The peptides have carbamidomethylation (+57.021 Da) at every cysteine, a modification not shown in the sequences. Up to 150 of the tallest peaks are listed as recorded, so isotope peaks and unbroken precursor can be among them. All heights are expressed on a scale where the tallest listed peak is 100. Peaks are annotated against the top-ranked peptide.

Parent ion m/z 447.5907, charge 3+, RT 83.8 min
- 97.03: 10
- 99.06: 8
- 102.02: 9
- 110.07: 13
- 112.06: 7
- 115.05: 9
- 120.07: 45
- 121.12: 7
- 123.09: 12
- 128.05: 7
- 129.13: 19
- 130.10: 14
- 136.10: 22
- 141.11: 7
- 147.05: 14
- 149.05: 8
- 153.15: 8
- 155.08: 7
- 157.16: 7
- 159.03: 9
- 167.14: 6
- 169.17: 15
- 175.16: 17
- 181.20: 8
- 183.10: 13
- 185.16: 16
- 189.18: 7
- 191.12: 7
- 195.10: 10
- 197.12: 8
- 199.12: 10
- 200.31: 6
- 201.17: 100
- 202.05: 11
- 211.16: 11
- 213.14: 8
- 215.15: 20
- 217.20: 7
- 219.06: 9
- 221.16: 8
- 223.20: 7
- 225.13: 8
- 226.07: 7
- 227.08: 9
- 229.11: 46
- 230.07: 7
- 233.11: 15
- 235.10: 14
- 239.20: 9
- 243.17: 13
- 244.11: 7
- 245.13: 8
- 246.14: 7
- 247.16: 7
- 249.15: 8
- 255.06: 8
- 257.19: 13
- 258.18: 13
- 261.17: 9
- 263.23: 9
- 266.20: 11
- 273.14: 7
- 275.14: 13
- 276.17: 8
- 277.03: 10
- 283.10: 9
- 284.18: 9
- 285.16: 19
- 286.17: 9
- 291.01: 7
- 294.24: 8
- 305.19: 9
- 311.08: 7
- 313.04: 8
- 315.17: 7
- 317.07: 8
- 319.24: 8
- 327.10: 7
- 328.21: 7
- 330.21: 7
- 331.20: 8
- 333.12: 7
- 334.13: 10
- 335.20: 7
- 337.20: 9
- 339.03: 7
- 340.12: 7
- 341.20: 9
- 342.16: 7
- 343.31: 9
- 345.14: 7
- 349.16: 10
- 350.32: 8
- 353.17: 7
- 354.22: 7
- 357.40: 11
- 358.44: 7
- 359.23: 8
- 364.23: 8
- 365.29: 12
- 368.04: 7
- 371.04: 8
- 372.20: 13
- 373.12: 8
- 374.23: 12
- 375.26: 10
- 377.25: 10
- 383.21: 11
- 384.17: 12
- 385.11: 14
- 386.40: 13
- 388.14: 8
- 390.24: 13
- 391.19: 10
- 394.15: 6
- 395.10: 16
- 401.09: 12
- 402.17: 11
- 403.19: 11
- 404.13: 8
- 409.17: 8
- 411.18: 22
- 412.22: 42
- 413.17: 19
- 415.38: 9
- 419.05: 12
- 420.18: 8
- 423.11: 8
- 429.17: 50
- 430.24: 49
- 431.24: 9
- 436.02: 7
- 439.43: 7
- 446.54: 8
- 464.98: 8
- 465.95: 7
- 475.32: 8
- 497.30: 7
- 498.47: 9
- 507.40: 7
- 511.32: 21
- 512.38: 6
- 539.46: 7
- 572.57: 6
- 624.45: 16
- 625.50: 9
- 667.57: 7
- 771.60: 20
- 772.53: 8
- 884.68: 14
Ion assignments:
y1+ 147.05
y2+ 275.14
y3+ 412.22
y4+ 511.32
y5+ 624.45
y6++ 386.40
b2+ 229.11
b3+ 328.21
b6++ 359.23
y1-H2O+ 129.13
y2-H2O+ 257.19
b2-H2O+ 211.16
a2+ 201.17
immonium H 110.07
immonium F 120.07
y4+ isotope 512.38
y5+ isotope 625.50
Sequence: DLVELFLVHQK
Posterior probability: 0.99
Theoretical neutral mass: 1339.7500 Da; Bonds covered: 8 of 10; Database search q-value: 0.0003; Taxon: Toxoplasma gondii; Observed mass: 1339.750 Da

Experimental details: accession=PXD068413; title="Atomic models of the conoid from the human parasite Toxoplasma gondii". The sample was prepared from Toxoplasma gondii. Protease for the digest: trypsin. What were the spectra measured on? Orbitrap Eclipse. MS2 resolution: low (0.5 m/z tolerance).